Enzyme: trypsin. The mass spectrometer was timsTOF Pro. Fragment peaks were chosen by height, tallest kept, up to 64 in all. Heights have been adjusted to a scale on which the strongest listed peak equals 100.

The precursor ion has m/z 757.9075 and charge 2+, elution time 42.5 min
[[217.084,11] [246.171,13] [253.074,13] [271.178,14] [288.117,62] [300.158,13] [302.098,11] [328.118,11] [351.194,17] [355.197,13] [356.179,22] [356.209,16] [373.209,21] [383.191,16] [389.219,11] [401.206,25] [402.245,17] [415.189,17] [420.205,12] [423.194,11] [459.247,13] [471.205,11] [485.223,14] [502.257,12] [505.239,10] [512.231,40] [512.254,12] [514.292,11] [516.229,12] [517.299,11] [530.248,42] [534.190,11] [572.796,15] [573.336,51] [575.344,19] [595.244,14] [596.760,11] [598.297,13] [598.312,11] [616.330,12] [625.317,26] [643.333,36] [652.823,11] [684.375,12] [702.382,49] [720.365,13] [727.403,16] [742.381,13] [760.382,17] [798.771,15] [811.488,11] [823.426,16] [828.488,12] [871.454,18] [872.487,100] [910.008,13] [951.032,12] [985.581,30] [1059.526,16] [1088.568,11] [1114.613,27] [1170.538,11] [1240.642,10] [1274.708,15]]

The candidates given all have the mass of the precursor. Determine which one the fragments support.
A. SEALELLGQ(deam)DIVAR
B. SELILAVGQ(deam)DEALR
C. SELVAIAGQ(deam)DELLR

A

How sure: 0.98
Ions assigned: 217.084 b2, 288.117 b3, 300.158 internal-LGQ(deam), 302.098 internal-GQ(deam)D, 373.209 a4, 383.191 b4-H2O, 401.206 b4, 502.257 a5, 512.231 b5-H2O, 530.248 b5, 573.336 y5, 625.317 b6-H2O, 643.333 b6, 684.375 y6-H2O, 702.382 y6, 742.381 y7-NH3, 872.487 y8, 985.581 y9, 1114.613 y10